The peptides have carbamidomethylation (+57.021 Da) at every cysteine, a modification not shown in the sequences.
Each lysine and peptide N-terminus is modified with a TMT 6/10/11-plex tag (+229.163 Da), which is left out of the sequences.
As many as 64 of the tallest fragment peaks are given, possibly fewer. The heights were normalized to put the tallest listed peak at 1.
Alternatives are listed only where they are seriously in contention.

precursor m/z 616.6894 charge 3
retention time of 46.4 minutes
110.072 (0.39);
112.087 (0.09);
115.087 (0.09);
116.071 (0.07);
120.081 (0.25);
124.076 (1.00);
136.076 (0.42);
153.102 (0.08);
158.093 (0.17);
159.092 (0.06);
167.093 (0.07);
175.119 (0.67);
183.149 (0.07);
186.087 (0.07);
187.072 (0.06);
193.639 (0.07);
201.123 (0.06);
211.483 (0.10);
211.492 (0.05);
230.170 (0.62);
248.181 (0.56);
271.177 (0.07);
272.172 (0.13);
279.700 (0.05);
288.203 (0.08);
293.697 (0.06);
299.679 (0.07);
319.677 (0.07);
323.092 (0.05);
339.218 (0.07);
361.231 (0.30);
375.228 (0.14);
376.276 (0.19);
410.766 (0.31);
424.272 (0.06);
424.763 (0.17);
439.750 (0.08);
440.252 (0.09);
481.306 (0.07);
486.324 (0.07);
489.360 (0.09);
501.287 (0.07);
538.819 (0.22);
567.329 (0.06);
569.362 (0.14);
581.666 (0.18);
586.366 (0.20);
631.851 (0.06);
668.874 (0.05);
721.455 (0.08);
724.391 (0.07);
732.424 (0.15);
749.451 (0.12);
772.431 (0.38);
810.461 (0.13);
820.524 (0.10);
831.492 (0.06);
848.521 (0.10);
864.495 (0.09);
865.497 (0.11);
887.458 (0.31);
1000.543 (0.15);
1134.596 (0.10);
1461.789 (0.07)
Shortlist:
1. RVTYVIDGEGQIIR (99%)
Modified residues: only the fixed ones; Elemental formula: C79[13C]4H139N22[15N]O24; Precursor mass error: -0.2 ppm; Neutral mass: 1847.046 Da
Matched peaks: 112.087 immonium R-NH3; 136.076 immonium Y; 158.093 y1-NH3; 175.119 y1; 193.639 b1²⁺; 230.170 whole tag; 271.177 y2-NH3; 288.203 y2; 293.697 b3²⁺; 375.228 b4²⁺; 424.763 b5²⁺; 481.306 b6²⁺; 538.819 b7²⁺; 567.329 b8²⁺; 569.362 b3-NH3; 586.366 y5; 631.851 b9²⁺; 721.455 a4; 724.391 b11²⁺; 732.424 b4-NH3; 749.451 b4; 772.431 y7; 820.524 a5; 831.492 b5-NH3; 848.521 b5; 887.458 y8; 1000.543 y9

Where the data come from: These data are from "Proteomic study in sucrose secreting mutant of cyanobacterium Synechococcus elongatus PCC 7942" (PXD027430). Sample origin: Synechococcus elongatus PCC 7942 = FACHB-805. The sample: strain: PCC 7942. Protein digestion was performed with trypsin. Instrument of acquisition: Q Exactive HF.